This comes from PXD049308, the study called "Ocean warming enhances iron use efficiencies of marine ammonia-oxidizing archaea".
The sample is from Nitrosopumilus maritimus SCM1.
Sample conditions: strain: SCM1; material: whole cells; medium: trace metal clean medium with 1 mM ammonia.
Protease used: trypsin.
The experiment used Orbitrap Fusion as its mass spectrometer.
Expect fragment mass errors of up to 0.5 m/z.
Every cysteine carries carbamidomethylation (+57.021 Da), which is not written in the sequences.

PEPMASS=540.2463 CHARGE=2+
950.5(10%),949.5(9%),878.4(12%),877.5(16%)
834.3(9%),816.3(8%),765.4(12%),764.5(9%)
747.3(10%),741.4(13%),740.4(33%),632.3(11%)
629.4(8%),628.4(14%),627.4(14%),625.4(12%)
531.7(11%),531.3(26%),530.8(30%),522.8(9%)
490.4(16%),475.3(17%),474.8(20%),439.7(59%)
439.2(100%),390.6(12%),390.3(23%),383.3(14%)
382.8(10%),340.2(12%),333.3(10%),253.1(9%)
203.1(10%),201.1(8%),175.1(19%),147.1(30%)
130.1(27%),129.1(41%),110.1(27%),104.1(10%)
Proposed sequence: MAHDYESVK (0.99)
Formula: C46H70N12O16S
Calculated monoisotopic mass: 1078.4753 Da
Share of listed intensity explained: 55%
Protein match: Chromosome segregation ATPase-like protein (Nmar_1075, A9A4J3)
Protein's organism: Nitrosopumilus maritimus
Observed mass: 1078.478 Da
Fragment matches: 147.1 (y1) | 333.3 (y3) | 625.4 (y5) | 740.4 (y6) | 877.5 (y7) | 439.2 (y7(2+)) | 474.8 (y8(2+)) | 203.1 (b2) | 340.2 (b3) | 747.3 (b6) | 834.3 (b7) | 129.1 (y1-18) | 816.3 (b7-18) | 175.1 (a2) | 530.8 (parent-18(2+)) | 110.1 (immonium H) | 741.4 (y6+i) | 878.4 (y7+i)